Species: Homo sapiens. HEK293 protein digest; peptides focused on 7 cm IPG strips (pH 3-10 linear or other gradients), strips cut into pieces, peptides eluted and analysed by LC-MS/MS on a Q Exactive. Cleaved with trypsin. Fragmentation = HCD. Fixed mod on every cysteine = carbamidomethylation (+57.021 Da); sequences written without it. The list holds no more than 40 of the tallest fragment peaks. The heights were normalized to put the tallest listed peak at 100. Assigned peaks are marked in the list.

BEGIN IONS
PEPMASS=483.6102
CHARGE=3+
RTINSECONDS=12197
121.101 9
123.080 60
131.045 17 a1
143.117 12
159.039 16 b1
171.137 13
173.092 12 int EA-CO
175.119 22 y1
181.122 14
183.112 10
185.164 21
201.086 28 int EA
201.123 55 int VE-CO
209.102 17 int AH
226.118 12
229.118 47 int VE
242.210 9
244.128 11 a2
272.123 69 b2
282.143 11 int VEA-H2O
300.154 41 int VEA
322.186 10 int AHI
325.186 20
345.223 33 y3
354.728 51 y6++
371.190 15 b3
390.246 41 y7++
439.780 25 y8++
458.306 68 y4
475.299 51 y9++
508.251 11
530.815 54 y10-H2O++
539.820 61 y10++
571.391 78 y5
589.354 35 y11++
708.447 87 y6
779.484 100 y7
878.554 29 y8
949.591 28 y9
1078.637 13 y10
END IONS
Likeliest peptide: [Carbamyl]-DLVEAVAHILGIR (confidence 99%)
PTMs: carbamylation on the N-terminus
Elemental formula: C64H109N19O19
Calculated monoisotopic mass: 1447.8147 Da
Matched intensity: 85%
Bond coverage: 11 of 12
Source protein: Fatty acid synthase (FASN, P49327)
Residues: 2126-2138
Order not fixed by the main ion series: G11-I12